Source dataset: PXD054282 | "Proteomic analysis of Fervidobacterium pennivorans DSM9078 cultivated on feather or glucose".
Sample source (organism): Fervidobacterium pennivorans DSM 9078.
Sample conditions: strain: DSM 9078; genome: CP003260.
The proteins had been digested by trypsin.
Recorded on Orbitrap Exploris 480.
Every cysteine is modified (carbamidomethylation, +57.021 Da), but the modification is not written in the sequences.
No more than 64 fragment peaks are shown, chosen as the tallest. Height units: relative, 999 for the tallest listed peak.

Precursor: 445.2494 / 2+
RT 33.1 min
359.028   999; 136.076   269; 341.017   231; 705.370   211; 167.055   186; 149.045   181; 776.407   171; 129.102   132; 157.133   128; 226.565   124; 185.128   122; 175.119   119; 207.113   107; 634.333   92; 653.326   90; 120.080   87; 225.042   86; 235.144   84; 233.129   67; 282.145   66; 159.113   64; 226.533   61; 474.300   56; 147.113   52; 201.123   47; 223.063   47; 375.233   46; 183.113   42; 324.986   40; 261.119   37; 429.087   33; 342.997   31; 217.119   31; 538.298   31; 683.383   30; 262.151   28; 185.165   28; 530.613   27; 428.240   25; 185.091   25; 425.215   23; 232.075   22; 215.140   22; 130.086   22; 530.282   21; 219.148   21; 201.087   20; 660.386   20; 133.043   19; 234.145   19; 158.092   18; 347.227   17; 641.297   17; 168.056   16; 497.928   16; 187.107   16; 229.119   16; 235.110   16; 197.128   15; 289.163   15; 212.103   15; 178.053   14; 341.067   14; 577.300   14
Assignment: IAACVLSR [0.99]
PTMs: only the fixed ones
Calculated monoisotopic mass: 888.4851 Da
Bond coverage: 7 of 7
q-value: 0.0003
Measured neutral mass: 888.484 Da
Fragment matches: C(cam) immonium 133.04 | a2+ 157.13 | y1-NH3+ 158.09 | y1+ 175.12 | b2+ 185.13 | y2+ 262.15 | y3+ 375.23 | y4+ 474.30 | y5+ 634.33 | y6+ 705.37 | y7+ 776.41